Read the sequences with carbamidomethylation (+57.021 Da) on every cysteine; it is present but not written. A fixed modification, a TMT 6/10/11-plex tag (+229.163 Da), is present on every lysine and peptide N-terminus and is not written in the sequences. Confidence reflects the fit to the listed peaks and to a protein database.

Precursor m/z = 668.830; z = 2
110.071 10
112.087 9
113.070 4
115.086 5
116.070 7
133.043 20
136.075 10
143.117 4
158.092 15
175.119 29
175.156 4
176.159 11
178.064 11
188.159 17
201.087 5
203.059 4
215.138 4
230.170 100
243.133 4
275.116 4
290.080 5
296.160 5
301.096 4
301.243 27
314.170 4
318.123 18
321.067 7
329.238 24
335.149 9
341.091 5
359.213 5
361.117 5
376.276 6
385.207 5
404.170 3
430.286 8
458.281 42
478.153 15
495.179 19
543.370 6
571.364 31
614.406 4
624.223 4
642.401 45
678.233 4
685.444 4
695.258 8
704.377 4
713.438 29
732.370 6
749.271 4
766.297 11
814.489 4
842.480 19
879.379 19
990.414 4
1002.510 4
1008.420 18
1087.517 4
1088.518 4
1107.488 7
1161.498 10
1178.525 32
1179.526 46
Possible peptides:
* VELAAECCR	99%
Mods: only the fixed ones
Molecular formula: C51[13C]4H94N15[15N]O18S2
Calculated monoisotopic mass: 1335.6478 Da
Matched intensity: 72%
Matched peaks:
mz,ion
112.087,immonium R-NH3
133.043,immonium C(cam)
158.092,y1-NH3+
175.119,y1+
201.087,internal-AE
215.138,internal-EL-CO
230.170,cleaved tag
243.133,internal-EL
290.080,internal-EC
296.160,internal-ELA-H2O
301.243,a1+
314.170,internal-ELA
318.123,y2-NH3+
321.067,internal-CC
329.238,b1+
335.149,y2+
361.117,internal-AEC
385.207,internal-ELAA
430.286,a2+
458.281,b2+
478.153,y3-NH3+
495.179,y3+
543.370,a3+
571.364,b3+
614.406,a4+
624.223,y4+
642.401,b4+
678.233,y5-NH3+
685.444,a5+
695.258,y5+
713.438,b5+
749.271,y6-NH3+
766.297,y6+
814.489,a6+
842.480,b6+
879.379,y7+
990.414,y8-H2O+
1002.510,b7+
1008.420,y8+

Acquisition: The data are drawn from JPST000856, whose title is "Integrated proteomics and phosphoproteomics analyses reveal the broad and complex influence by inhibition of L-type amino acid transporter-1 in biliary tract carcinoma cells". The sample was obtained from Homo sapiens. The sample: strain: KKU-100; material: biliary tract cancer cells; extract: whole proteome. The proteins had been digested by trypsin. Spectrometer: Q Exactive.